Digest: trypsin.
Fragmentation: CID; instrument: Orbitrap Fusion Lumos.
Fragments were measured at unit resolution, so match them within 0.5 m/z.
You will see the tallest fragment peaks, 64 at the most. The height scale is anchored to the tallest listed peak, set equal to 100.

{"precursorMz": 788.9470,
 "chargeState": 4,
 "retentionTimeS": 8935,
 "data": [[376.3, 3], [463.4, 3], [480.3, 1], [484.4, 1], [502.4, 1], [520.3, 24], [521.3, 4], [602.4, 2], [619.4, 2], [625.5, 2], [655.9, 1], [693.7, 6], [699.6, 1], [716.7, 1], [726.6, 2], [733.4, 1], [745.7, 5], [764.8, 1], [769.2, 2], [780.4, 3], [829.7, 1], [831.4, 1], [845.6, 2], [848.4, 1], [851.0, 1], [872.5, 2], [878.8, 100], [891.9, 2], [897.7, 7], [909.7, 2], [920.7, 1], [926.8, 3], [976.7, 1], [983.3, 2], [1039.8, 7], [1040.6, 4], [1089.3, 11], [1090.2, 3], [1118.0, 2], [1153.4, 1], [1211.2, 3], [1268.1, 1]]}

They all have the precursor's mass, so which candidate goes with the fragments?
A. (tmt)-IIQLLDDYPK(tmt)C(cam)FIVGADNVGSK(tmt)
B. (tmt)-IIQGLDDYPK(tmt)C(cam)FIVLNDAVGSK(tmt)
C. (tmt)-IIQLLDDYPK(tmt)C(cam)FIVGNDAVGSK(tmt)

Candidate A. Matching the b and y ions to the spectrum gives 18 for A, 6 for B and 14 for C.

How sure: 0.99
Assignments: 878.8: b19+++; 520.3: y3; 1089.3: b14++; 1039.8: b13++; 897.7: a6; 1040.6: b7; 521.3: y3 M+1; 463.4: y2; 376.3: y1; 1211.2: b17++; 983.3: b12++